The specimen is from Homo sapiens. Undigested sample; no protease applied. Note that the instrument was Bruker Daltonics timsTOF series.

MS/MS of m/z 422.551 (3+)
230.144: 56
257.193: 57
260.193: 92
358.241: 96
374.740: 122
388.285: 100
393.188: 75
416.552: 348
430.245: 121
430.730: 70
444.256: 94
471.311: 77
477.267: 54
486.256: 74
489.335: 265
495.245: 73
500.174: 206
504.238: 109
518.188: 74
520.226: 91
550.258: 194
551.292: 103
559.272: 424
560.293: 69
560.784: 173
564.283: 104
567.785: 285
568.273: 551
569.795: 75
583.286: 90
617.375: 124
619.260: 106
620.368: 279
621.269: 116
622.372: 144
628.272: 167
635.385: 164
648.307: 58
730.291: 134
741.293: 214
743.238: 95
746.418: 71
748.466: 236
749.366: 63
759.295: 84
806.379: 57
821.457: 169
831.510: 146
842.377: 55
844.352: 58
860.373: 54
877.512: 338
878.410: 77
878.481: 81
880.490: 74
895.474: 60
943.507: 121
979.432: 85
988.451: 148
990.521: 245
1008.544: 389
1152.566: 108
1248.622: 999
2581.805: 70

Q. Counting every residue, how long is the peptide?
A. Peptide length = 10 residues.

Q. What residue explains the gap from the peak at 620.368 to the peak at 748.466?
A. A difference of 128.098 is observed; it matches lysine (K), residue mass 128.095.

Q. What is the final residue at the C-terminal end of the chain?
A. Leucine or isoleucine, i.e. L/I.

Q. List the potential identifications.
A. QEMEKMTKKI [high]

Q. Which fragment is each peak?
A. TK internal (230.144), KK internal (257.193), y(2)+ (260.193), TKK internal (358.241), y(6)++ (374.740), y(3)+ (388.285), parent-H2O+++ (416.552), y(7)-H2O++ (430.245), y(4)-H2O+ (471.311), y(4)+ (489.335), b(4)-H2O+ (500.174), b(4)+ (518.188), MEKM internal (520.226), b(9)-NH3++ (559.272), y(9)-H2O++ (560.293), y(9)-NH3++ (560.784), b(9)++ (567.785), y(5)+ (620.368), b(5)-H2O+ (628.272), y(6)+ (748.466), b(6)-H2O+ (759.295), b(7)-H2O+ (860.373), y(7)+ (877.512), b(8)-H2O+ (988.451), y(8)-H2O+ (990.521), y(8)+ (1008.544)